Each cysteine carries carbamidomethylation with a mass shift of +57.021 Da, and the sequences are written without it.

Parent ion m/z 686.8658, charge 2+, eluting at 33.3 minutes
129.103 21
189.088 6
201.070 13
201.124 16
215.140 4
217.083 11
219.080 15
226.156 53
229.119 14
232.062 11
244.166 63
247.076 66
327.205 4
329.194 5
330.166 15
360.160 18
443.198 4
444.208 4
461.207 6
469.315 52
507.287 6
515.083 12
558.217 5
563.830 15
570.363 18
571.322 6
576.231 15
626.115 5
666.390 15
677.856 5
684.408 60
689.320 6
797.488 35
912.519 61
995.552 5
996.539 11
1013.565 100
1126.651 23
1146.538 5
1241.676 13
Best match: MDITDINTPKPK
Certainty: secure, 99%
Modified residues: none
Calculated monoisotopic mass: 1371.7068 Da
Precursor error: +7.5 ppm
Explained intensity: 92%
Taxon: Homo sapiens
Measured neutral mass: 1371.717 Da
Order taken from the database: P9-K10, P11-K12
Matched peaks:
244.166,y2
469.315,y4
570.363,y5
684.408,y6
797.488,y7
912.519,y8
1013.565,y9
507.287,y9²⁺
1126.651,y10
563.830,y10²⁺
1241.676,y11
247.076,b2
360.160,b3
461.207,b4
576.231,b5
689.320,b6
129.103,y1-H2O
226.156,y2-H2O
666.390,y6-H2O
995.552,y9-H2O
996.539,y9-NH3
443.198,b4-H2O
219.080,a2
677.856,precursor-H2O²⁺
189.088,internal TD-CO
201.124,internal DI-CO
215.140,internal IT
217.083,internal TD
229.119,internal DI
327.205,internal TPK
330.166,internal DIT
444.208,internal TDIN

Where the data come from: The specimen is from Homo sapiens. Fragmented using HCD.